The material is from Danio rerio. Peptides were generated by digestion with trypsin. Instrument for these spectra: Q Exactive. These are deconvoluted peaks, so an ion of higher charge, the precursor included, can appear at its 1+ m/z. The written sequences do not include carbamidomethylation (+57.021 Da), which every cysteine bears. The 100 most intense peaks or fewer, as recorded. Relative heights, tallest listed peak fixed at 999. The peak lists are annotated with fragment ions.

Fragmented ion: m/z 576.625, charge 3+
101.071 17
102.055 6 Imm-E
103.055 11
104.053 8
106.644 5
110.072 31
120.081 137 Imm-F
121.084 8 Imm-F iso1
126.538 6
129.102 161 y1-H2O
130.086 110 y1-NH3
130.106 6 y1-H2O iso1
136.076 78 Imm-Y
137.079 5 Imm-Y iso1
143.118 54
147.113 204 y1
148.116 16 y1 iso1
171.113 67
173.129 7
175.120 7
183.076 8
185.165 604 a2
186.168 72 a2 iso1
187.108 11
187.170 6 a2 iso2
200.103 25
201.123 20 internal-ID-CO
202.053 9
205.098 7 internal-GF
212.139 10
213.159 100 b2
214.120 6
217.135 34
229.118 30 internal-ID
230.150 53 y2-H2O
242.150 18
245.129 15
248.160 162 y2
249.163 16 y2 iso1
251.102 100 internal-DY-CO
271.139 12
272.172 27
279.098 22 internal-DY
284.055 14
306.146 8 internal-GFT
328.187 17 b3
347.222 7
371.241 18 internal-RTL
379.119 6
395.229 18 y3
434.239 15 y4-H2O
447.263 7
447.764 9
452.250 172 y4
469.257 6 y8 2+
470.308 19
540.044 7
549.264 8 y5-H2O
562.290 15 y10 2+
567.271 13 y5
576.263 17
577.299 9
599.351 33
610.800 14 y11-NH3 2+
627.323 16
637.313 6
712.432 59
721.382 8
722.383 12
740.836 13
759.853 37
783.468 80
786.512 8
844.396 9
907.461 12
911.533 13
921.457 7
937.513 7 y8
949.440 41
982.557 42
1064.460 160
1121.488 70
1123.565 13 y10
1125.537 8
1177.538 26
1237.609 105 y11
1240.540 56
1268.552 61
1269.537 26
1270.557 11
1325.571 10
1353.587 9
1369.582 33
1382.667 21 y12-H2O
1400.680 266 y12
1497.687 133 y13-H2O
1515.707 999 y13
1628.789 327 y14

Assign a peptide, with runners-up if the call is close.
VIDYNGERTLDGFTK (firm)

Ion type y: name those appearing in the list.
y1, y2, y3, y4, y5, y8, y10, y11, y12, y13 and y14.

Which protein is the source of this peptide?
Protein disulfide-isomerase (p4hb, A0A0R4IPV5), residues 452 to 466.

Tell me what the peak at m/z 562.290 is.
m/z 562.290 is assigned as y10 2+, that is, the last 10 residues (GERTLDGFTK), charge 2+.

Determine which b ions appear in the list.
b2 and b3.